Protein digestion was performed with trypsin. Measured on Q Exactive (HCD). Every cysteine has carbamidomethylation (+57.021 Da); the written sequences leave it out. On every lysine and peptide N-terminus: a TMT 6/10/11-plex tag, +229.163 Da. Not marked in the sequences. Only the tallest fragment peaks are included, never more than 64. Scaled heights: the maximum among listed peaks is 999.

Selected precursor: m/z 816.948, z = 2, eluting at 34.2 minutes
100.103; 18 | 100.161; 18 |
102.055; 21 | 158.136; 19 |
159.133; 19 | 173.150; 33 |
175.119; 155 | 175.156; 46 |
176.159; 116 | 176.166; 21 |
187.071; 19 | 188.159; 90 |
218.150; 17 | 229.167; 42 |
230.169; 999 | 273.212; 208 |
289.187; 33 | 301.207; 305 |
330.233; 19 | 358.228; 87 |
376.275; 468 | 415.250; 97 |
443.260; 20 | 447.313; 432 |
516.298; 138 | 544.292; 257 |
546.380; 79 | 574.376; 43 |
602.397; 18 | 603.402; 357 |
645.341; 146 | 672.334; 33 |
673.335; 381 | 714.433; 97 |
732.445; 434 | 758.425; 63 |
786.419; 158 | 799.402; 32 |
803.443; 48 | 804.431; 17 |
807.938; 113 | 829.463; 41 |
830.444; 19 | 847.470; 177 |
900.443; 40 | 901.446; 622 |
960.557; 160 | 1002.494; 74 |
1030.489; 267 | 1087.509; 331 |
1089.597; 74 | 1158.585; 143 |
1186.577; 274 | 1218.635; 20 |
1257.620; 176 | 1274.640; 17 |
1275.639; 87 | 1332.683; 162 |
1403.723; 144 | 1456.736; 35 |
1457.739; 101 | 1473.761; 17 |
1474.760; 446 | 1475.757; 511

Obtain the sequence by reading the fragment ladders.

In neutral form, the 2+ precursor at m/z 816.948 has a mass of 1631.881 Da.

y ladder, starting at 19.018 for water plus a proton, read from the C-terminus:
y1 376.275: +357.257 = K(+229.16)
y2 447.313: +71.038 = A
y3 546.380: +99.067 = V
y4 603.402: +57.022 = G
y5 732.445: +129.043 = E
y6 847.470: +115.025 = D
y7 960.557: +113.087 = L/I
y8 1089.597: +129.040 = E
y9 1218.635: +129.038 = E
y? 1332.683: +114.048 = a gap consistent with N, or G + G
End of the y ladder to MH+: 300.21 = A with the terminal +229.16

b ladder, read from the N-terminal end, beginning with a proton (1.007):
b1 301.207: +300.200 = A with the terminal +229.16
b2 358.228: +57.021 = G
b3 415.250: +57.022 = G
b4 544.292: +129.042 = E
b5 673.335: +129.043 = E
b6 786.419: +113.084 = L/I
b7 901.446: +115.027 = D
b8 1030.489: +129.043 = E
b9 1087.509: +57.020 = G
b10 1186.577: +99.068 = V
b11 1257.620: +71.043 = A
MH+ less water exceeds the last b ion by 357.26, corresponding to K(+229.16)

The matching peptide is AGGEELDEGVAK; 1631.877 Da is its calculated mass. Note that the steps do not separate L from I.

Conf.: near certain, 99%
Ions assigned:
E immonium	102.055
GE internal	187.071
whole tag	230.169
a(1)	273.212
b(1)	301.207
a(2)	330.233
b(2)	358.228
y(1)	376.275
b(3)	415.250
y(2)	447.313
a(4)	516.298
b(4)	544.292
y(3)	546.380
y(4)	603.402
a(5)	645.341
b(5)	673.335
y(5)-H2O	714.433
y(5)	732.445
a(6)	758.425
b(6)	786.419
p-H2O²⁺	807.938
y(6)-H2O	829.463
y(6)-NH3	830.444
y(6)	847.470
b(7)	901.446
y(7)	960.557
a(8)	1002.494
b(8)	1030.489
b(9)	1087.509
y(8)	1089.597
a(10)	1158.585
b(10)	1186.577
y(9)	1218.635
b(11)	1257.620
y(11)	1332.683